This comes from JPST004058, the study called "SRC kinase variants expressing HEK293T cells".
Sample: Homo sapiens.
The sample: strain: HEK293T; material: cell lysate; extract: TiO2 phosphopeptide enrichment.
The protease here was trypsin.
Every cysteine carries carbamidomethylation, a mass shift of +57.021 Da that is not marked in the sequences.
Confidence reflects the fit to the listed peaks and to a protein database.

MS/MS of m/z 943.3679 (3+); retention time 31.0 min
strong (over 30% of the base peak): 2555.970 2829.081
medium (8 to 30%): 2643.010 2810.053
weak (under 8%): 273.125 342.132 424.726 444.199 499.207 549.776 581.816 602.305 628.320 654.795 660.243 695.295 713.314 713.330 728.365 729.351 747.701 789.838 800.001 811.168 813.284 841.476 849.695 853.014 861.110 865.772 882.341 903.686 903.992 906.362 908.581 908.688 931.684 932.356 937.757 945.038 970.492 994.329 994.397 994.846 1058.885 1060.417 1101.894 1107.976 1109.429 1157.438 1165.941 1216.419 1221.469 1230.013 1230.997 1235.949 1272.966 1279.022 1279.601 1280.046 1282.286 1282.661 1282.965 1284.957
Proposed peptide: NASPEDVEY[Phospho]Y[Phospho]NCQQELTDDLHK
Conf.: very likely, 90%
Mass error: +3.4 ppm
Intensity explained: 38%
Backbone bonds with an ion: 7 of 21
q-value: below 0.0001
Protein: Chromodomain-helicase-DNA-binding protein 1 (CHD1, O14646)
Position in protein: 365-386
Neutral mass: 2827.082 Da
Stretches of unproven order: N1-A2, P4-E5, D6-V7, E8-Q13, E15-L16, T17-K22
Fragment matches: [(273.13, "b3+"), (342.13, "internal PED"), (499.21, "b5+"), (549.78, "y9++"), (695.30, "b7-H2O+"), (713.31, "b7+"), (728.37, "y6+"), (970.49, "y8+"), (1221.47, "y18-NH3++"), (2555.97, "y19+"), (2643.01, "y20+")]